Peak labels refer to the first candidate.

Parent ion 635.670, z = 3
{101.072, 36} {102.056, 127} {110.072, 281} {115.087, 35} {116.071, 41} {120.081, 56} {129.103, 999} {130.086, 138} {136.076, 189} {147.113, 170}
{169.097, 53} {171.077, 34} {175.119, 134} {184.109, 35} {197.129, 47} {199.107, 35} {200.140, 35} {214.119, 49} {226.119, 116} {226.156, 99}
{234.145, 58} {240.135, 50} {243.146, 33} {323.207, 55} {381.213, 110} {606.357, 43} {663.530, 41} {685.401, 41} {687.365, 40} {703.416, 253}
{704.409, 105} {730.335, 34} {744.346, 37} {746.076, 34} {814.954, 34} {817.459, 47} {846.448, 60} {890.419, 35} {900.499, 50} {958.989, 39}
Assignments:
y1 147.113
y2 234.145
y3 381.213
y5 606.357
y6 703.416
y7 817.459
y14 2+ 846.448
b2 214.119
y1-H2O 129.103
y1-NH3 130.086
y6-H2O 685.401
y8-CH4SO 900.499
internal PPK 323.207
imm Q 101.072
imm F 120.081
Leading candidate: VNKDDIQKM[Oxidation]NPPKFSK (confidence 90%)
Formula: C83H137N23O26S | Cleavages seen: 7 of 15 | Observed mass: 1903.988 Da | Order not fixed by the main ion series: V1-N2, K3-M9, P12-K13

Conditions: Species: Homo sapiens. Sample conditions: material: peripheral blood mononuclear cells; treatment: inflammatory stimulation; extract: cytoplasmic protein fraction; method: Q Exactive, shotgun LC-MS/MS. Fragmentation was done with HCD.